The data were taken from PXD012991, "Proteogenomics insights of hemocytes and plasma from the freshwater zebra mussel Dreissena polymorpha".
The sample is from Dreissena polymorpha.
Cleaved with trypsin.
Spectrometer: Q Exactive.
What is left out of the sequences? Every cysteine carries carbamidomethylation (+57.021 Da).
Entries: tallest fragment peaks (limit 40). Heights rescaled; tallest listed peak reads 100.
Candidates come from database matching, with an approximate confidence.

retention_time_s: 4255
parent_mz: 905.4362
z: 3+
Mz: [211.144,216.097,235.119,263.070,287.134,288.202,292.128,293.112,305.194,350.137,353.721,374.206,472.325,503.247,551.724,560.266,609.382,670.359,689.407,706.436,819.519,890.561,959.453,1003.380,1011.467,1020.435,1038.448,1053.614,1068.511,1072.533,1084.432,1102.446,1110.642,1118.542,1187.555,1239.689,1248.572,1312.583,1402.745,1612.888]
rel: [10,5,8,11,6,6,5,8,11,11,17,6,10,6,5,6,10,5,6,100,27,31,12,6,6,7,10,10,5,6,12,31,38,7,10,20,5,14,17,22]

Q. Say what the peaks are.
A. y2 +LR 288.202, y4 +AI 472.325, y5 +H 609.382, y5^2 305.194, y6 +P 706.436, y6^2 353.721, y7 +L 819.519, y8 +A 890.561, y9 +Y 1053.614, y10 +G 1110.642, y11 +E 1239.689, y12 +Y 1402.745, y14 +PI 1612.888, b2 +M[Oxidation]D 263.070, b10 1003.380, b11 +V 1102.446, b11^2 551.724, b13 +PI 1312.583, y6-NH3 689.407, b11-CH4SO 1038.448, b11-H2O 1084.432, internal-PI 211.144, internal-PH 235.119, internal-GYA 292.128, internal-YE 293.112, internal-YEG 350.137, internal-PIY 374.206, internal-PIYE 503.247

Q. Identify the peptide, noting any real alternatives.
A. M[Oxidation]DSGDGVSHTVPIYEGYALPHAILR
Chance of being right: 90%